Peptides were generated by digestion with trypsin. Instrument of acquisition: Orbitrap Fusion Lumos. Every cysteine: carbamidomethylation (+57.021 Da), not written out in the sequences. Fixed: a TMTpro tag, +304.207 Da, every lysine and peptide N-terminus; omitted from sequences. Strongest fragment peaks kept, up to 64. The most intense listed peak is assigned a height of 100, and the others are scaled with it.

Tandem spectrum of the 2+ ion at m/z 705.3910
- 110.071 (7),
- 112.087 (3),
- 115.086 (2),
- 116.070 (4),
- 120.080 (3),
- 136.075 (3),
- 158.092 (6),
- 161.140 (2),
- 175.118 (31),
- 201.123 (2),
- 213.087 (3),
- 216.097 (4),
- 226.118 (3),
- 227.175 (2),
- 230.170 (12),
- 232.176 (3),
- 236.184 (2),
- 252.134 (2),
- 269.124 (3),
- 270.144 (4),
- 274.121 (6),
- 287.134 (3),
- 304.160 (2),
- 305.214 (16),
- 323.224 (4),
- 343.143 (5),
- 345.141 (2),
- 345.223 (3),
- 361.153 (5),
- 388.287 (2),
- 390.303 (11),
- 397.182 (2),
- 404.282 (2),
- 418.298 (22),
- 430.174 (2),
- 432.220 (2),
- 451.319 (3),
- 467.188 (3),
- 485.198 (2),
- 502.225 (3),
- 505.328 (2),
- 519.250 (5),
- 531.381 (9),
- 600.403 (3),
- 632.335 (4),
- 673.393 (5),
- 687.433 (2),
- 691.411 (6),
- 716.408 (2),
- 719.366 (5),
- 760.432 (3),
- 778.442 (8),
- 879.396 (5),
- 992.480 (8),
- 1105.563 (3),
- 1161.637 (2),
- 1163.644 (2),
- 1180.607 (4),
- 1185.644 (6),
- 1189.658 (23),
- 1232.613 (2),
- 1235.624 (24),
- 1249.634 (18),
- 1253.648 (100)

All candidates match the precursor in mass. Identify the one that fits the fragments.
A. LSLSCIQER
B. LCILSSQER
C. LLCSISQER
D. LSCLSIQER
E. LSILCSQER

Candidate C.

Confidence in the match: 99%
Peak labels: 112.087 imm. R-NH3; 158.092 y1-NH3; 175.118 y1; 287.134 y2-NH3; 304.160 y2; 305.214 intact tag; 343.143 int(LCS-H2O); 345.141 int(SQE); 361.153 int(LCS); 390.303 a1; 418.298 b1; 432.220 y3; 502.225 y4-NH3; 519.250 y4; 531.381 b2; 632.335 y5; 691.411 b3; 719.366 y6; 760.432 b4-H2O; 778.442 b4; 879.396 y7; 992.480 y8